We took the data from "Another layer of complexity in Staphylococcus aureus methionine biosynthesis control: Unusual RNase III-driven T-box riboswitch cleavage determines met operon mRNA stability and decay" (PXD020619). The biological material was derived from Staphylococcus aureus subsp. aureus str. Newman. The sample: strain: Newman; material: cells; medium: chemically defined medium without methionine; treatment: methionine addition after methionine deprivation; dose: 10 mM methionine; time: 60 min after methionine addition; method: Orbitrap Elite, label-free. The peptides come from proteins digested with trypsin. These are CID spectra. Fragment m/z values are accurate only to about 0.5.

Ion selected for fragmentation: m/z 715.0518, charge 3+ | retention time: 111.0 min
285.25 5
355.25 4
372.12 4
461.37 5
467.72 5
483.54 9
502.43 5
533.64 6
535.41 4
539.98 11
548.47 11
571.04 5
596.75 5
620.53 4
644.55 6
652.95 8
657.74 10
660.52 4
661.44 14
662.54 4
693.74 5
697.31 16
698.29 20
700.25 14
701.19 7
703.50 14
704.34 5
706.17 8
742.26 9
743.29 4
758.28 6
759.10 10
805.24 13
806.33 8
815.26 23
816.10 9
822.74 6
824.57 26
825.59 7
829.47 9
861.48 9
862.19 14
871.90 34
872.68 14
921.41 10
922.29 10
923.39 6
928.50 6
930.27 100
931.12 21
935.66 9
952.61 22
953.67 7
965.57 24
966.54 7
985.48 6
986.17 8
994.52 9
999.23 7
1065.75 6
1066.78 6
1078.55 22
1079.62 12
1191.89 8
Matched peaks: y16^2+ at 930.27; y7 at 824.57; b8 at 965.57; b9 at 1078.55; y8 at 952.61; y6 at 661.44; y14^2+ at 805.24; b9 13C at 1079.62; b9^2+ at 539.98; y5 at 548.47; b8^2+ at 483.54; b12^2+ at 742.26; y17^2+ at 994.52; y15^2+ at 861.48; y7 13C at 825.59; b17^2+ at 999.23; y8 13C at 953.67; b8 13C at 966.54; y9 at 1065.75; b2 at 285.25; y4 at 461.37; b11^2+ at 660.52; y6 13C at 662.54; b4 at 535.41
Leading candidate: [Carbamidomethyl]-VQHLTAEEIIQYISDAKK [likely]
Neutral mass: 2142.134 Da